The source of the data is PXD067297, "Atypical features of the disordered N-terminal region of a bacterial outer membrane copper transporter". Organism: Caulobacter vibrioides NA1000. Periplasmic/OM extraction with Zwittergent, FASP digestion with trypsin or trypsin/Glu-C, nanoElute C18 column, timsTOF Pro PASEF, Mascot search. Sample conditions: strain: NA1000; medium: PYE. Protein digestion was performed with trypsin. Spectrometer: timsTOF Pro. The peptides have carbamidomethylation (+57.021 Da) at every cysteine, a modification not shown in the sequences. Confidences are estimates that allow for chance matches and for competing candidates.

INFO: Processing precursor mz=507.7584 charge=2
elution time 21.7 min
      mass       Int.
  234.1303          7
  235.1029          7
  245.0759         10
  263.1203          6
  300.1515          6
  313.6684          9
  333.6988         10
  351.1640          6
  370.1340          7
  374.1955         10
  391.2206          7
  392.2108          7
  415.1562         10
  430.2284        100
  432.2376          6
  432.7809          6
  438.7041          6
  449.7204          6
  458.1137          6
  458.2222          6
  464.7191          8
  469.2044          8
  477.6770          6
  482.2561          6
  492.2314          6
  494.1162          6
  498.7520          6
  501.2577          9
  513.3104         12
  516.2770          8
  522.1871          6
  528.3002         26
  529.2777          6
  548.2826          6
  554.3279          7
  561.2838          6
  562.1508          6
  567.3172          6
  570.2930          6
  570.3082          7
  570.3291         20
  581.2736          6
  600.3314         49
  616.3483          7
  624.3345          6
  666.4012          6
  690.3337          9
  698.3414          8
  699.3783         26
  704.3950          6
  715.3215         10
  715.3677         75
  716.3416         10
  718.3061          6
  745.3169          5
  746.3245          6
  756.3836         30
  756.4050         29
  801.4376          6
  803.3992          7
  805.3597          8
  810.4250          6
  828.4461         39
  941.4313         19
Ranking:
* GELDAVPDAK (highly likely)
Mods: none
Chemical formula: C43H71N11O17
Precursor error: -0.7 ppm
Bond coverage: 4 of 9
Protein: Kef-type K+ transport system (CCNA_01568, A0A0H3C9S1)
Protein positions: 443-452
Taxon: Caulobacter vibrioides
Measured neutral mass: 1013.502 Da
Stretches of unproven order: G1-E2, A5-V6, P7-K10
Fragment annotation: y4 (430.2284) | y7 (715.3677) | y6 (600.3314) | y8 (828.4461) | y7-NH3 (698.3414) | b3 (300.1515) | p-H2O²⁺ (498.7520) | y8-H2O (810.4250)